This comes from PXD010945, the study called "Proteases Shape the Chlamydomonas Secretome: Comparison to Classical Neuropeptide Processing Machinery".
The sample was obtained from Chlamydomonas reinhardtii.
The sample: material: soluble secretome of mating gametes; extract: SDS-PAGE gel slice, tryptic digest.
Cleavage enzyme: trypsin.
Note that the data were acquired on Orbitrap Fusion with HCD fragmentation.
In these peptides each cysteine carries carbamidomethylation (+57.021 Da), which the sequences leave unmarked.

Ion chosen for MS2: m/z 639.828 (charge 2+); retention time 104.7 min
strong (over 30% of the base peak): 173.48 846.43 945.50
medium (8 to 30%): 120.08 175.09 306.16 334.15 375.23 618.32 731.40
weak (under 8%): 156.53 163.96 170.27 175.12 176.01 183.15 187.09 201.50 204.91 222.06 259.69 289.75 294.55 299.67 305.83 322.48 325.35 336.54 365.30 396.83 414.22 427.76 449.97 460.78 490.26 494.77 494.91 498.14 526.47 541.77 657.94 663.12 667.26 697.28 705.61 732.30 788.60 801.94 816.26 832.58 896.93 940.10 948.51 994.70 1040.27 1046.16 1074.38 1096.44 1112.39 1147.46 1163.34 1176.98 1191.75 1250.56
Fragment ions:
mz,ion
120.08,imm F
175.12,y1
306.16,a2
334.15,b2
375.23,y3
490.26,y4
618.32,y6
731.40,y7
846.43,y8
945.50,y9
First choice: FWVDLGADSLR
Assignment confidence: 99%
Modifications: none
Chemical formula: C59H87N15O17
Matched intensity: 37%
Backbone bonds with an ion: 7 of 10
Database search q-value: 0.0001
Source protein: Plastid lipid-associated protein/fibrillin conserved domain-containing protein (CHLRE_16g674800v5, A0A2K3CVH1)
Location: 167-177
Order taken from the database: F1-W2, G6-A7, S9-L10